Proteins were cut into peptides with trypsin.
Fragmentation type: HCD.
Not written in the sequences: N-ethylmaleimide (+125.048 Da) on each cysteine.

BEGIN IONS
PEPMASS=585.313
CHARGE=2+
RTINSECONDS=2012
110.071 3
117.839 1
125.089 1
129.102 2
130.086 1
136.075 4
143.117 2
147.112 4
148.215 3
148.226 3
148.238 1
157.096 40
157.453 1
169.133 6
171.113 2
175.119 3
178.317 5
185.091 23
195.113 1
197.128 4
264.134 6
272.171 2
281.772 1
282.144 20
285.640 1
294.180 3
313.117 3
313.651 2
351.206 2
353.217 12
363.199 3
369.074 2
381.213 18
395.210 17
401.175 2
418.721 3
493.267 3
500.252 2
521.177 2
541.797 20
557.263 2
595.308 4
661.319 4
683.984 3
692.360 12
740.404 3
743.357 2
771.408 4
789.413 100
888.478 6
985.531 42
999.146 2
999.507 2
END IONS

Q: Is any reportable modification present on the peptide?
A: No modifications to list.

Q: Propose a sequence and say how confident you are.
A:
1. SPPVPPPSYTK: 99%

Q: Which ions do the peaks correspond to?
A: [(129.102, "y(1)-H2O"), (130.086, "y(1)-NH3"), (136.075, "Imm-Y"), (147.112, "y(1)"), (157.096, "a(2)"), (169.133, "int(PV-CO)"), (185.091, "b(2)"), (195.113, "int(PP)"), (197.128, "int(PV)"), (264.134, "b(3)-H2O"), (282.144, "b(3)"), (294.180, "int(PPV)"), (353.217, "a(4)"), (363.199, "b(4)-H2O"), (381.213, "b(4)"), (395.210, "y(7)++"), (493.267, "y(9)++"), (541.797, "y(10)++"), (595.308, "y(5)"), (692.360, "y(6)"), (771.408, "y(7)-H2O"), (789.413, "y(7)"), (888.478, "y(8)"), (985.531, "y(9)")]

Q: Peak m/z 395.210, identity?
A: m/z 395.210 is due to y(7)++, that is, the last 7 residues (PPPSYTK), charge 2+.

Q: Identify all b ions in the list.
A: b2, b3 and b4.